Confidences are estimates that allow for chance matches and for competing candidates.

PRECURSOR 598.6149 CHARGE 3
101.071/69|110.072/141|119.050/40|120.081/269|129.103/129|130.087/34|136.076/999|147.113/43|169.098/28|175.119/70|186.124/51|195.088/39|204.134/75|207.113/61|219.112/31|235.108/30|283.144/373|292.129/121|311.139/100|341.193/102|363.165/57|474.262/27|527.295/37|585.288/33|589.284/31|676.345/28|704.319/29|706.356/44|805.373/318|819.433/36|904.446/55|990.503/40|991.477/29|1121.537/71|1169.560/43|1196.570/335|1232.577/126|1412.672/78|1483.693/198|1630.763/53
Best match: YFAYQMK(cam)YDSVHGK (90%)
Elemental formula: C83H116N20O23S
Calculated mass: 1792.8243 Da
Mass error: -0.8 ppm
Matched intensity: 82%
Backbone bonds with an ion: 10 of 13
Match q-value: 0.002
Protein match: Glyceraldehyde-3-phosphate dehydrogenase, glycosomal (P22512)
Location: 45-58
Species: Trypanosoma brucei
Neutral mass: 1792.823 Da
Peak assignments: 101.071 = Imm-Q | 110.072 = Imm-H | 120.081 = Imm-F | 129.103 = y1-18 | 130.087 = y1-17 | 136.076 = Imm-Y | 147.113 = y1 | 186.124 = y2-18 | 195.088 = int. HG | 204.134 = y2 | 207.113 = int. AY-28 | 219.112 = int. FA | 235.108 = int. AY | 283.144 = a2 | 292.129 = int. YQ | 311.139 = b2 | 341.193 = y3 | 363.165 = int. AYQ | 527.295 = y5 | 805.373 = y7 | 990.503 = y8 | 1121.537 = y9 | 1232.577 = y10-17 | 1412.672 = y11 | 1483.693 = y12 | 1630.763 = y13

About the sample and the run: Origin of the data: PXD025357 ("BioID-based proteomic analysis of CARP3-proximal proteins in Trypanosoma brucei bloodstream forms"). The sample originates from Trypanosoma brucei. Sample conditions: material: cells; time: bloodstream form. Digest: trypsin. MS used: Q Exactive. Peaks come from MaxQuant's processed lists, in which most multiply charged fragments are given as 1+.